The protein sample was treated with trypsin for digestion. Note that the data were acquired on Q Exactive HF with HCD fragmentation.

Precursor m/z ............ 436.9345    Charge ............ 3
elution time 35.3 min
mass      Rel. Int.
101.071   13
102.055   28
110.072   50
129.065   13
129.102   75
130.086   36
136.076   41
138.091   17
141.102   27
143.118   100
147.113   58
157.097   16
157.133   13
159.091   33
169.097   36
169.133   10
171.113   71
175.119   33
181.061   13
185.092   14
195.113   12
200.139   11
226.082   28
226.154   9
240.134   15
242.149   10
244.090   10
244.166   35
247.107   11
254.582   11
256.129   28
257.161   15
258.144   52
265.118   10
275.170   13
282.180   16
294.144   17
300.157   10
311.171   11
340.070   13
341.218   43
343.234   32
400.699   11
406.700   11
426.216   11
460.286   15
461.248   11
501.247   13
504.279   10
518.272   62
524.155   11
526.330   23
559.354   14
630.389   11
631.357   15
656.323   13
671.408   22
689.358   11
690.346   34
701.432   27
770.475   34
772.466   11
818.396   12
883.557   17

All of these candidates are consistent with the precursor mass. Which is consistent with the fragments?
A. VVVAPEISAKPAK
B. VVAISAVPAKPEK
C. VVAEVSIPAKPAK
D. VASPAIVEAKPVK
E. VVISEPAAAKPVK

Answer D: VASPAIVEAKPVK. Ion types: b and y; matched: 1 for A, 1 for B, 1 for C, 8 for D and 2 for E.

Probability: 98%
Annotated peaks: imm. E at 102.055, y1-H2O at 129.102, y1-NH3 at 130.086, a2 at 143.118, y1 at 147.113, b2 at 171.113, b3-H2O at 240.134, internal ASP at 256.129, b3 at 258.144, internal PAI at 282.180, internal VEA at 300.157, y3 at 343.234, y10^2 at 526.330, y6 at 671.408, y7 at 770.475, y8 at 883.557